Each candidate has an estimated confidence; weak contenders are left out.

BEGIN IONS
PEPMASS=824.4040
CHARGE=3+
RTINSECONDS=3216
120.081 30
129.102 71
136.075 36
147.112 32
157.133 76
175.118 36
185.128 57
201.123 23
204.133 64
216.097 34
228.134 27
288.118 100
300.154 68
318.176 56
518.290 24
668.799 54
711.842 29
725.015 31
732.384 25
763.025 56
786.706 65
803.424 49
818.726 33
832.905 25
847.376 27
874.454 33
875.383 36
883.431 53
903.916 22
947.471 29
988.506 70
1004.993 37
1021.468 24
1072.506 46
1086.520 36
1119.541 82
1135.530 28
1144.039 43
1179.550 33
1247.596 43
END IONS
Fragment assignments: 147.112 y1; 204.133 y2; 318.176 y3; 518.290 y5; 711.842 y12 2+; 832.905 y14 2+; 883.431 y15 2+; 947.471 y16 2+; 1004.993 y17 2+; 1086.520 y18 2+; 1144.039 y19 2+; 763.025 y19 3+; 1179.550 y20 2+; 786.706 y20 3+; 185.128 b2; 300.154 b3; 847.376 b14 2+; 903.916 b15 2+; 129.102 y1-H2O; 1135.530 y19-NH3 2+; 157.133 a2; 818.726 precursor-NH3 3+; 201.123 int SL; 228.134 int LN; 120.081 immonium F; 136.075 immonium Y
Best match: IADYDKTIEDRDEEIFSLNGK, 0.99
Modifications: none
Error: +1.5 ppm
Cleavages seen: 14 of 20
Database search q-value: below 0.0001
Protein match: GRIP and coiled-coil domain-containing protein 2-like (LOC116301995, A0A6P8IJG5)
Position in protein: 429-449
Measured neutral mass: 2470.190 Da
Stretches of unproven order: I8-E9, D10-E14, S17-L18
Likely co-fragmented peptide: TADLQMNAADESLLR (2+), giving 175.118 y1; 288.118 b3; 732.384 y6; 803.424 y7; 874.454 y8; 988.506 y9; 1119.541 y10; 1247.596 y11

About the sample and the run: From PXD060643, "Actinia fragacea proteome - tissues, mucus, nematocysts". The sample material stems from Actinia fragacea. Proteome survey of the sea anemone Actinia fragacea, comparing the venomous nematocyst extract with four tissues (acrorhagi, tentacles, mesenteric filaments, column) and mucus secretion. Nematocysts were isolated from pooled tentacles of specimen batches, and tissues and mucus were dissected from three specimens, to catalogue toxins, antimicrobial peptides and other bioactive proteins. The peptides come from proteins digested with trypsin. Mass spectrometer used: Q Exactive HF.